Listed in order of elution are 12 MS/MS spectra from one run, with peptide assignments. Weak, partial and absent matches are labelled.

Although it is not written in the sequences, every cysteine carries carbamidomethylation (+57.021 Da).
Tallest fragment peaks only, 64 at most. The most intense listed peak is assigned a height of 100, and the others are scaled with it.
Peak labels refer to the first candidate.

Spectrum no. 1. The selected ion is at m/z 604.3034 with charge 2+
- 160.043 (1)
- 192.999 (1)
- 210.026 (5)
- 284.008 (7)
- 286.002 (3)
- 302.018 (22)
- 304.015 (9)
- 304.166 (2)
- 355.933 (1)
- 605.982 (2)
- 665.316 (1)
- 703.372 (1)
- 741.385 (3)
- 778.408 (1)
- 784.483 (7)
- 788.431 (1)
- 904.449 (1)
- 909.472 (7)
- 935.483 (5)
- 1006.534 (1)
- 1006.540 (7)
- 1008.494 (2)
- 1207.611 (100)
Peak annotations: y2 at 304.166, y6 at 741.385, b9 at 904.449, y8 at 909.472, y9 at 1006.534
ID: SNPPAPPKDER
Estimated probability: 90%
Theoretical neutral mass: 1206.5993 Da
Backbone bonds with an ion: 4 of 10
Protein match: Glucans biosynthesis glucosyltransferase H (opgH, C3K816)

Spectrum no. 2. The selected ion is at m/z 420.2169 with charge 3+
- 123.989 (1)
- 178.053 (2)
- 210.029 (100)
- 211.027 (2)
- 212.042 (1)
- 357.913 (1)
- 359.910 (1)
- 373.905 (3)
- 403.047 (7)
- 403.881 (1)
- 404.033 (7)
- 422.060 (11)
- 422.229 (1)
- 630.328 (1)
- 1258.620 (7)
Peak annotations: precursor at 1258.620
ID: TIQYHAQQNR
Estimated probability: 60%

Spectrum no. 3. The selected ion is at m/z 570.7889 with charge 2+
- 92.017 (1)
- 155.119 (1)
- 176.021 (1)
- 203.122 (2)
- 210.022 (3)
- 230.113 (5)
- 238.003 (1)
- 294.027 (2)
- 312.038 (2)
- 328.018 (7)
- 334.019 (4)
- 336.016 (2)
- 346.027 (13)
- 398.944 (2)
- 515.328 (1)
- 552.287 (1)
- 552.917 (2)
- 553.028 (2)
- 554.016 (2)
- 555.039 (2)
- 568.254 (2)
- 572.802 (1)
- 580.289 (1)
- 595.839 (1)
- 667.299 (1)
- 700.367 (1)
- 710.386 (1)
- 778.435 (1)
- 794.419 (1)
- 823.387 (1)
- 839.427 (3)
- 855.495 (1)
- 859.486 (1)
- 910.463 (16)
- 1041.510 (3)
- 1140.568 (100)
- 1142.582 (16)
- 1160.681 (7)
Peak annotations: a2 at 203.122, y6 at 710.386, y7 at 839.427, y8 at 910.463, y9 at 1041.510, precursor at 1140.568
ID: VMAEEHLSPK
Estimated probability: 90%
Theoretical neutral mass: 1139.5645 Da
Backbone bonds with an ion: 4 of 9

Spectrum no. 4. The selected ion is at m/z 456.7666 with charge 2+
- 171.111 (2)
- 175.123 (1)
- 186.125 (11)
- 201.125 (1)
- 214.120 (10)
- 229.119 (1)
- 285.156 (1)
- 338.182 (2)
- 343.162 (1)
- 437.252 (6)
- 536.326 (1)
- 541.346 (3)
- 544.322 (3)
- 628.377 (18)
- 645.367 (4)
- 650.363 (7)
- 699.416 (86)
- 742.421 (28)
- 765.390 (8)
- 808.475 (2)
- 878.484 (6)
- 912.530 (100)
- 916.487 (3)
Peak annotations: internal VA at 171.111, a2 at 186.125, b2 at 214.120, b3 at 285.156, y5 at 541.346, y6 at 628.377, y7 at 699.416, precursor at 912.530
ID: NVASGPLVR
Estimated probability: 90%
Theoretical neutral mass: 911.5189 Da
Backbone bonds with an ion: 3 of 8
Protein match: Lipoyl synthase (lipA, Q3K6A4)

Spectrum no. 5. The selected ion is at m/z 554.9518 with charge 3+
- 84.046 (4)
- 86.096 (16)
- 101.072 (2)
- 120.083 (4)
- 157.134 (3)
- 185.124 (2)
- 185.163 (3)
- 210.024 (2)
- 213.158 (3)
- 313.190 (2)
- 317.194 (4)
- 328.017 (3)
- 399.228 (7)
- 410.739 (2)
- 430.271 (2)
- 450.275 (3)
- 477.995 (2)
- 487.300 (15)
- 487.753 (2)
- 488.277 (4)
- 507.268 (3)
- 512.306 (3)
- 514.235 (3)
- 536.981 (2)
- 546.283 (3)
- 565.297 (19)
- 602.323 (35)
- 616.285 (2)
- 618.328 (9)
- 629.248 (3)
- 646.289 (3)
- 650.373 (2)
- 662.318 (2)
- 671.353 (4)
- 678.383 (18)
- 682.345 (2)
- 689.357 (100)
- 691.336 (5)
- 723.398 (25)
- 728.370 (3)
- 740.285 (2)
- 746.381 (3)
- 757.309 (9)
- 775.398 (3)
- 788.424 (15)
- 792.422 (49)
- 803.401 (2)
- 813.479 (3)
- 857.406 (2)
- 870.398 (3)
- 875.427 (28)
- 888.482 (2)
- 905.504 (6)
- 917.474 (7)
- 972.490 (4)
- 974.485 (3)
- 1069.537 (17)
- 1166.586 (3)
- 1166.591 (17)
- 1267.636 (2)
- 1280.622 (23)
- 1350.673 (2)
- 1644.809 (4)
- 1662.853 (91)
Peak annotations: L/I immonium at 86.096, Q immonium at 101.072, F immonium at 120.083, a2 at 157.134, b3 at 313.190, y3 at 317.194, y4 at 430.271, y5 at 487.300, y6 at 602.323, b6 at 618.328, y7-H2O at 671.353, y7 at 689.357, b7-H2O at 728.370, b7 at 746.381, y8 at 788.424, b8-H2O at 857.406, b8 at 875.427, y9 at 917.474, b9 at 974.485, y13 at 1350.673, precursor at 1662.853
ID: AIQTGFQEVSDGLAAR
Estimated probability: 99%
Theoretical neutral mass: 1661.8373 Da
Backbone bonds with an ion: 9 of 15

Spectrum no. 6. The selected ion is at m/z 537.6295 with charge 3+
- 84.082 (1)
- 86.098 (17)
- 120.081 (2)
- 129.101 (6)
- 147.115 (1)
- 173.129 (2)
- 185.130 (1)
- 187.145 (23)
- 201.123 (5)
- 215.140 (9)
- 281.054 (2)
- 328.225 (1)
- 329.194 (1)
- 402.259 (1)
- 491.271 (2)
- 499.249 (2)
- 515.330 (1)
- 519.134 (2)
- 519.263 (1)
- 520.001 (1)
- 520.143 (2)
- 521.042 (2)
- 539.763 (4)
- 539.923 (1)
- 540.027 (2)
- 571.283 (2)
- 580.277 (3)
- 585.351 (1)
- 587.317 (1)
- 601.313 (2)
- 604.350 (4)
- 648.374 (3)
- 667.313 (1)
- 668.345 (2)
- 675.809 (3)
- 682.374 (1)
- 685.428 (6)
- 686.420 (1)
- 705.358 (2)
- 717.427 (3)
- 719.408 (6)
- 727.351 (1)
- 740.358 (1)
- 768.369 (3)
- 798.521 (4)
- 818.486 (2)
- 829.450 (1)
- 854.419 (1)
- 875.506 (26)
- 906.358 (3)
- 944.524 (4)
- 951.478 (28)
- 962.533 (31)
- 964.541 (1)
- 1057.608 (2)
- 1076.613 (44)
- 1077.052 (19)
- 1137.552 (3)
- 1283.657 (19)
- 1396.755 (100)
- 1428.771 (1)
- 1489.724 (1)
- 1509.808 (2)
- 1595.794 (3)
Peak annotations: K-NH3 immonium at 84.082, L/I immonium at 86.098, F immonium at 120.081, y1-H2O at 129.101, y1 at 147.115, internal AL at 185.130, a2 at 187.145, b2 at 215.140, b3 at 328.225, y8 at 854.419, y9 at 951.478, y12 at 1283.657, y13 at 1396.755, y14 at 1509.808
ID: TLIGFKPDSYSAALK
Estimated probability: 90%
Theoretical neutral mass: 1609.8716 Da
Backbone bonds with an ion: 6 of 14

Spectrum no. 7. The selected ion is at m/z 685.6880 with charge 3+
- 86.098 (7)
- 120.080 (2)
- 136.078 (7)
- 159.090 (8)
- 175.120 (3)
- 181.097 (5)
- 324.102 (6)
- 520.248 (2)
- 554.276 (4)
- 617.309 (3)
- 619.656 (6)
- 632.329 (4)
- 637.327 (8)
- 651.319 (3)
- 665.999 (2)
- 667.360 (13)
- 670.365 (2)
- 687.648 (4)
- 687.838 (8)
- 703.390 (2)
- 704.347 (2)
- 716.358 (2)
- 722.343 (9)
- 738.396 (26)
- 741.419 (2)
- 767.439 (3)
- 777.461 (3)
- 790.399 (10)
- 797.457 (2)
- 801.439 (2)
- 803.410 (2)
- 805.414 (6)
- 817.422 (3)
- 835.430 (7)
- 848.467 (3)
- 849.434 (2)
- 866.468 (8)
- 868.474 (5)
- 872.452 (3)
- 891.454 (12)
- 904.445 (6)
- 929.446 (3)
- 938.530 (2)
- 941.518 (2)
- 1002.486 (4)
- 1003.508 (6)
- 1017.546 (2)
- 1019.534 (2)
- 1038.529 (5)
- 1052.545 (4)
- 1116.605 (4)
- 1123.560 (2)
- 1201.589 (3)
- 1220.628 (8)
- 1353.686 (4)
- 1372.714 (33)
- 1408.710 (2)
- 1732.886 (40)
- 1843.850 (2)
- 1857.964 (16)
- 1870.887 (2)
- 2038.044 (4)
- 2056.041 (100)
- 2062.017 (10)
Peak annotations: L/I immonium at 86.098, W immonium at 159.090, y1 at 175.120, b2-H2O at 181.097, y4 at 554.276, y16 3+ at 619.656, b6 at 651.319, y5 at 667.360, b7-H2O at 704.347, b7 at 722.343, y6 at 738.396, b8-H2O at 817.422, b8 at 835.430, y7-NH3 at 849.434, y7 at 866.468, b16 2+ at 872.452, b10 at 1003.508, y8 at 1052.545, y9 at 1123.560, y10 at 1220.628
ID: TPHDVTALPAWQALNQHR
Estimated probability: 99%
Theoretical neutral mass: 2054.0446 Da
Backbone bonds with an ion: 12 of 17
Protein match: Glucose-6-phosphate isomerase (pgi, C3K249)
Likely also present: YCPAGVYEVITQEDGAKR [z=3] - b2 at 324.102, y8 at 904.445, y10 at 1116.605, y12 at 1408.710, y16 at 1732.886

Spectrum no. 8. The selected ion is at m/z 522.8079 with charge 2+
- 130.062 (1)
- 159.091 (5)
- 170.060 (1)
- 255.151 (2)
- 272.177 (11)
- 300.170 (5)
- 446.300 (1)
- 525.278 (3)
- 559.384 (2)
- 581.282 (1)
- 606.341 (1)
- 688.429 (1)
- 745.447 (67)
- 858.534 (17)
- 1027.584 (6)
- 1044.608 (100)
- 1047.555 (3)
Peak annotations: W immonium at 159.091, a2 at 272.177, b2 at 300.170, y4 at 446.300, y5 at 559.384, y6 at 688.429, y7 at 745.447, y8 at 858.534, precursor at 1044.608
ID: WLGELSVLK
Estimated probability: 50%
Next best: WIGELSVLK (confidence 50%)
The I/L forms fit the peaks equally well.

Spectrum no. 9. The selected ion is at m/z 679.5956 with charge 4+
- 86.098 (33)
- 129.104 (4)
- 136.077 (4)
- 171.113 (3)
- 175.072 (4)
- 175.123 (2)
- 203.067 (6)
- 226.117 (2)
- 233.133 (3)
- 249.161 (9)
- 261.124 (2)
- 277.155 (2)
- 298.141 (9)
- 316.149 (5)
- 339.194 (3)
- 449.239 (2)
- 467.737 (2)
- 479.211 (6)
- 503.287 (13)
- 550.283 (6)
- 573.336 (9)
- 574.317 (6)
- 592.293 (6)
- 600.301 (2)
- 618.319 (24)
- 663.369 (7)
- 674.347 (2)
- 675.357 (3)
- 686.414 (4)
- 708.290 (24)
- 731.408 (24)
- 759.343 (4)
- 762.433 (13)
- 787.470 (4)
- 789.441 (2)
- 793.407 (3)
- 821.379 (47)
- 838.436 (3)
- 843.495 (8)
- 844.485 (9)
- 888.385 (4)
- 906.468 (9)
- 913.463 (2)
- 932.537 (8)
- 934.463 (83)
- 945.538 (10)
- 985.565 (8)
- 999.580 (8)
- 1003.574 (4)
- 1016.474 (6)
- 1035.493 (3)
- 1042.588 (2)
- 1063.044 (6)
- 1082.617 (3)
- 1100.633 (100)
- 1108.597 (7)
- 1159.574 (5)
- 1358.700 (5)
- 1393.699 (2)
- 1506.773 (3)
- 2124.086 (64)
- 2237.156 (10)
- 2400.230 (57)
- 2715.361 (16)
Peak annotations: L/I immonium at 86.098, Y immonium at 136.077, a2 at 175.072, b2 at 203.067, b3-H2O at 298.141, b3 at 316.149, b4 at 479.211, y5 at 503.287, b5 at 592.293, y6-H2O at 600.301, y6 at 618.319, y7 at 731.408, internal PFERND at 759.343, y21 3+ at 838.436, y8 at 844.485, y9 at 945.538, y10 at 1108.597, y18 at 2124.086, y19 at 2237.156, y20 at 2400.230, precursor at 2715.361
ID: DSIYIPFERNDEKYTLIDTAGVR
Estimated probability: 90%
Theoretical neutral mass: 2714.3552 Da
Backbone bonds with an ion: 10 of 22
Protein match: GTPase Der (der, Q3K7C0)

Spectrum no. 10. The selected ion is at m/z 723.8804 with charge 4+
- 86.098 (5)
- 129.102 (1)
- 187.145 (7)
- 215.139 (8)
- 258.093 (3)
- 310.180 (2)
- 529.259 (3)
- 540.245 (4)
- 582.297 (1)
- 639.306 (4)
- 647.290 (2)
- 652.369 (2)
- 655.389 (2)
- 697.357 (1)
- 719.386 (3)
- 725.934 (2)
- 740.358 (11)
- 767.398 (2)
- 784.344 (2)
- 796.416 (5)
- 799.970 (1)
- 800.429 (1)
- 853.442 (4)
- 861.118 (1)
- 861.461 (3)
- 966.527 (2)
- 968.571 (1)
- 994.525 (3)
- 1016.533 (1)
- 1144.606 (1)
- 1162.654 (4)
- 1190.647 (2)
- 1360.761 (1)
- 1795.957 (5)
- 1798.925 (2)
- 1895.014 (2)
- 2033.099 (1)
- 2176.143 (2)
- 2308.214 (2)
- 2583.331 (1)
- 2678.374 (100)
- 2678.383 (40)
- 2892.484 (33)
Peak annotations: L/I immonium at 86.098, y1-H2O at 129.102, a2 at 187.145, b2 at 215.139, internal PC at 258.093, y2 at 310.180, internal PCIFE at 647.290, y6 at 652.369, precursor-H2O 4+ at 719.386, y7 at 767.398, internal PCIFEH at 784.344, y22 3+ at 861.118, y18 2+ at 1016.533, y16 at 1795.957, y17 at 1895.014, y20 at 2308.214, b23 at 2583.331, y23 at 2678.374
ID: LTPCIFEHVYLARPDSIIDGVSVYK
Estimated probability: 90%
Theoretical neutral mass: 2891.4892 Da
Backbone bonds with an ion: 9 of 24

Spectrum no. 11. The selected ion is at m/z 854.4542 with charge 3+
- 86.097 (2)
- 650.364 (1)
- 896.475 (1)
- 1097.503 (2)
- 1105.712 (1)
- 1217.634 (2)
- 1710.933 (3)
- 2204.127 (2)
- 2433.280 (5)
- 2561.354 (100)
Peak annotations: L/I immonium at 86.097, y5 at 650.364, y18 at 2204.127, y21 at 2433.280, precursor at 2561.354
ID: KGATGENLLQLLECRLDNVVYR
Estimated probability: 60%

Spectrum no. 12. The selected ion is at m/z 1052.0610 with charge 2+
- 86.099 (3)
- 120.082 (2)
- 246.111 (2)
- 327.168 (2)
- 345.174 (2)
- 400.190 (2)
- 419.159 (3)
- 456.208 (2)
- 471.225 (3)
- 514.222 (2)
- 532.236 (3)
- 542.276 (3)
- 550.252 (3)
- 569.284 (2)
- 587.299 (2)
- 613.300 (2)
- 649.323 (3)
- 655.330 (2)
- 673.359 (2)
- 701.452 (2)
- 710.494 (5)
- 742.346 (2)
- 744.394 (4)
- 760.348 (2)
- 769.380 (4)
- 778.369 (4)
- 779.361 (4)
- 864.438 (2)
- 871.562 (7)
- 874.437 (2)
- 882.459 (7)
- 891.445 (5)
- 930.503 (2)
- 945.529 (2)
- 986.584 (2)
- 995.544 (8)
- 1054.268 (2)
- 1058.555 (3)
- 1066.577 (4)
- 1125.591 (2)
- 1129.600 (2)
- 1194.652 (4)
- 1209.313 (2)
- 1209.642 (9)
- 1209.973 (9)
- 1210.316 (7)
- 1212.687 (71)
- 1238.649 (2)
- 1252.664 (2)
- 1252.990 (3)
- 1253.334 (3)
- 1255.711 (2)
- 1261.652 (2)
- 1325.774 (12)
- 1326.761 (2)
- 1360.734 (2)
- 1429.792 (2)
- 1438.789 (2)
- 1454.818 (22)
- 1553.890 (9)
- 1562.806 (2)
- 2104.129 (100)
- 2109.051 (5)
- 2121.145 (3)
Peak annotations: L/I immonium at 86.099, F immonium at 120.082, b4-H2O at 419.159, b5-H2O at 532.236, b5 at 550.252, b6 at 649.323, y6 at 701.452, b7-H2O at 760.348, b7 at 778.369, y8 at 871.562, b8 at 891.445, y9 at 986.584, y11 at 1212.687, y12 at 1325.774, y13 at 1454.818, y14 at 1553.890
ID: DSFSLVELPEDGLEKLLAK
Estimated probability: 90%
Theoretical neutral mass: 2102.1147 Da
Backbone bonds with an ion: 7 of 18
Protein match: ATP-dependent RNA helicase DeaD (deaD, A0A5E6MKM5)

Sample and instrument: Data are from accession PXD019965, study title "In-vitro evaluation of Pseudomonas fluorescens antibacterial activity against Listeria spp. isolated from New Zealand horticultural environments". Sample origin: Pseudomonas fluorescens. Pseudomonas fluorescens isolates from an apple packhouse that inhibit Listeria on solid media were profiled by whole-cell lysate proteomics to compare secretion system proteins, especially the type VI secretion system, among strains. Four strains were analysed. Cultures grown 24 h in BHI broth, pelleted; whole-cell lysates urea-denatured, cysteines alkylated with iodoacetamide, trypsin digested; nanoLC-MS/MS on TripleTOF 6600 with information-dependent acquisition, ProteinPilot search against UniProt P. fluorescens. Experimental condition: material: cells; medium: BHI broth; time: 24 h growth; extract: whole-cell lysate, tryptic digest. The proteins were cleaved with trypsin. MS used: TripleTOF 6600.